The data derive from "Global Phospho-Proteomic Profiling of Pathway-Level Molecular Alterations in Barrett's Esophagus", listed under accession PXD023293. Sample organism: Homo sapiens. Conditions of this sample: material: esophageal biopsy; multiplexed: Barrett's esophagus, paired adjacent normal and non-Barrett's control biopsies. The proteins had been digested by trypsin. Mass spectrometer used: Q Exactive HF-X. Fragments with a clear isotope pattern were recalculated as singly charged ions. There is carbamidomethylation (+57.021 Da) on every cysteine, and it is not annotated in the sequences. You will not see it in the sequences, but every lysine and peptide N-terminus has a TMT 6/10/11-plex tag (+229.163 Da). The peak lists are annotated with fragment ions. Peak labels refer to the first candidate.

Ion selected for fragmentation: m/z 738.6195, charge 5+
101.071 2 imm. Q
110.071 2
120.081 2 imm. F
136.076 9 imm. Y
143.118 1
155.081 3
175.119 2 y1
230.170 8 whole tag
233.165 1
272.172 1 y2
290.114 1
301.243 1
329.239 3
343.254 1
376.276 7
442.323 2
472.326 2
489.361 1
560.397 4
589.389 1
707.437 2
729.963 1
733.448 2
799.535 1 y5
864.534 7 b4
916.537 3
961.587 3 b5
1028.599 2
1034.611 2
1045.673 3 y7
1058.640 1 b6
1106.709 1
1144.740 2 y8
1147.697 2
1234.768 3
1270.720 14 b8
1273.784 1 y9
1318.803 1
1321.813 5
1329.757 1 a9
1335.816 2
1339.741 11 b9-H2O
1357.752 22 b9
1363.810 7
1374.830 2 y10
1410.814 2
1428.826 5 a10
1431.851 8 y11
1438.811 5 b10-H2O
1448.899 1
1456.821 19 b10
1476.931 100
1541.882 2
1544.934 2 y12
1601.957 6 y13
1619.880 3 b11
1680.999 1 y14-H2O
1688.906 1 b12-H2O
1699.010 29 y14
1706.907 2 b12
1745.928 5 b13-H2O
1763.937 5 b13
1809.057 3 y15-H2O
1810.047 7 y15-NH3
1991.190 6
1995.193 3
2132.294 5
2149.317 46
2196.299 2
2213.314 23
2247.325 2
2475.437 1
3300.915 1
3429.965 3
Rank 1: KYGGPPPDSVYSGVQPGIGTEVFVGKIPR
Estimated probability: 99%
PTMs: only the fixed ones
Precursor mass error: +0.4 ppm
Explained intensity: 43%
Bond coverage: 20 of 28
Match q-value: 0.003
Taxon: Homo sapiens
Neutral mass: 3688.061 Da
Residues the ladder does not order: K1-G4, P7-D8, V14-Q15, F23-V24, G25-I27